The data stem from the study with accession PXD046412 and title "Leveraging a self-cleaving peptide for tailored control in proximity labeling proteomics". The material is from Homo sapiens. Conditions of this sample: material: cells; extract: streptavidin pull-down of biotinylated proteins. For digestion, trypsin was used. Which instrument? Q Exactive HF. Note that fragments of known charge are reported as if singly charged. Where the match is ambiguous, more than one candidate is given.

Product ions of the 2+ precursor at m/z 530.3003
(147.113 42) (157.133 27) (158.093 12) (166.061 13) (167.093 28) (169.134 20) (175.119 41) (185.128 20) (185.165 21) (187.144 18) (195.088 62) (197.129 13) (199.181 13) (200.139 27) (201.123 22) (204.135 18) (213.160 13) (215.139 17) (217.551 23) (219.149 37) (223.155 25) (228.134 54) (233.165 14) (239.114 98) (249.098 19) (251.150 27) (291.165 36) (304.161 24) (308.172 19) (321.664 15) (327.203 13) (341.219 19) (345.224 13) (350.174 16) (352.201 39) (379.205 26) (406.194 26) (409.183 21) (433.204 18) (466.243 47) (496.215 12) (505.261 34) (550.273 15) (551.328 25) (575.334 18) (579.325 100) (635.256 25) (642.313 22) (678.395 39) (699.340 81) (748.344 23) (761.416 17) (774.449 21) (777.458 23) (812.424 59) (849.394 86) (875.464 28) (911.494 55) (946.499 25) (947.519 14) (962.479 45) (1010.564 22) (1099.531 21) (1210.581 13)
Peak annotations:
y1 +K	147.113
y5	575.334
y6 +W	761.416
y7 +N	875.464
y8 +A	946.499
b2 +IA	185.128
y4-NH3^2+	215.139
a2	157.133
Putative IDs: {"IANWELSVK": "fair, 70%", "something else": "speculative, 30%"}
Precursor neutral mass: 1058.586 Da